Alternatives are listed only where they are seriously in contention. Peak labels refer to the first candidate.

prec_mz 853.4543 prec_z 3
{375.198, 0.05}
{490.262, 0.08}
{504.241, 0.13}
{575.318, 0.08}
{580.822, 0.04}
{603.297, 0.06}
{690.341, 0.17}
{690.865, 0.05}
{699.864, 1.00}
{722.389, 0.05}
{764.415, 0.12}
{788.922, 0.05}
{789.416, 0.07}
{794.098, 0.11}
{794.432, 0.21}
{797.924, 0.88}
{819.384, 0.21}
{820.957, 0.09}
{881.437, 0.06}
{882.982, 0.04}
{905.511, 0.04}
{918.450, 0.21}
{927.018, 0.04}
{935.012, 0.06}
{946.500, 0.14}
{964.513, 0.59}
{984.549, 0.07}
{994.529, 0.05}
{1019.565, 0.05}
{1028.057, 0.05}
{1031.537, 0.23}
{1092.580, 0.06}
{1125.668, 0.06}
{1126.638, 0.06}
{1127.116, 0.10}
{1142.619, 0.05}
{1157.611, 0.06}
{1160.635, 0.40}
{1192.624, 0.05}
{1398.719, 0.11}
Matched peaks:
375.198 → y3+
504.241 → y4+
690.341 → y6+
819.384 → y7+
918.450 → y8+
1031.537 → y9+
1398.719 → y13+
699.864 → y13++
797.924 → y15++
882.982 → y17++
964.513 → b8+
1160.635 → b10+
580.822 → b10++
764.415 → b14++
820.957 → b15++
935.012 → b17++
1028.057 → b19++
1092.580 → b20++
1192.624 → b22++
690.865 → y13-H2O++
788.922 → y15-H2O++
789.416 → y15-NH3++
946.500 → b8-H2O+
1142.619 → b10-H2O+
Candidate sequences: {"ELFKEFGIPVPNGVLVESVEEAR": 0.90}
Precursor mass error: -0.7 ppm
Explained intensity: 81%
Bond coverage: 10 of 22
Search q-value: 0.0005
Observed mass: 2557.341 Da

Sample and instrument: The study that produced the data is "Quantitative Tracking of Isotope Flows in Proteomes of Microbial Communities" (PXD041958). Experimental condition: organism: acid mine drainage microbial community; material: biofilm; time: time point 0; setting: laboratory bioreactor, 40 °C, aerobic. Protease used: trypsin. Instrument: LTQ Orbitrap Velos (fragmentation by CID).